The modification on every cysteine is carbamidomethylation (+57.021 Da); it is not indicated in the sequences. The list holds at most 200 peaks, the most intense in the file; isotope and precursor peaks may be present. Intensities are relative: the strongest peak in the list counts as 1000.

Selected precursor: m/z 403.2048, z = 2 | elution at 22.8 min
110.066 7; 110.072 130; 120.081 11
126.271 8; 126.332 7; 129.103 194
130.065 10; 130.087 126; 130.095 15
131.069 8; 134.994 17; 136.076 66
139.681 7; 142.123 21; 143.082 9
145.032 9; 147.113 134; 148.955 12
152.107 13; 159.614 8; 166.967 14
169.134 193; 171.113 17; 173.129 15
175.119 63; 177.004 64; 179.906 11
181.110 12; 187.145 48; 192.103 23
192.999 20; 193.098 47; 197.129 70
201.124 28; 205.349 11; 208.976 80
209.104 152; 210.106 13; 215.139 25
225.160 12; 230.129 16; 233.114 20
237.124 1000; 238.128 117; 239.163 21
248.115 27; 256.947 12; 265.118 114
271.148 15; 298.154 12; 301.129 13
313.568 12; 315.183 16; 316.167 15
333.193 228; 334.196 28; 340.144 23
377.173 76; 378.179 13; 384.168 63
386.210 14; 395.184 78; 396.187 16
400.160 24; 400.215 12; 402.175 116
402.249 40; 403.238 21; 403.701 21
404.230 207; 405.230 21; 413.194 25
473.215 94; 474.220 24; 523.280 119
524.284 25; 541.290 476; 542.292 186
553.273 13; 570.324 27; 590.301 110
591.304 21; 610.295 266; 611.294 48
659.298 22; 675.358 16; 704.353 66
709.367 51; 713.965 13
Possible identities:
  TYHAWK: 80%
Neutral mass: 804.395 Da
Fragment assignments: 110.072 -> imm(H), 129.103 -> y1-H2O, 130.087 -> y1-NH3, 136.076 -> imm(Y), 147.113 -> y1, 181.110 -> int HA-CO, 209.104 -> int HA, 210.106 -> int HA isotope, 237.124 -> a2, 238.128 -> a2 isotope, 265.118 -> b2, 271.148 -> y4++, 301.129 -> int YH, 315.183 -> y2-H2O, 316.167 -> y2-NH3, 333.193 -> y2, 334.196 -> y2 isotope, 384.168 -> b3-H2O, 395.184 -> int HAW, 396.187 -> int HAW isotope, 473.215 -> b4, 474.220 -> b4 isotope, 523.280 -> y4-H2O, 524.284 -> y4-H2O isotope, 541.290 -> y4, 542.292 -> y4 isotope, 659.298 -> b5, 704.353 -> y5

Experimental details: Source species: Homo sapiens. Fragmentation mode: HCD.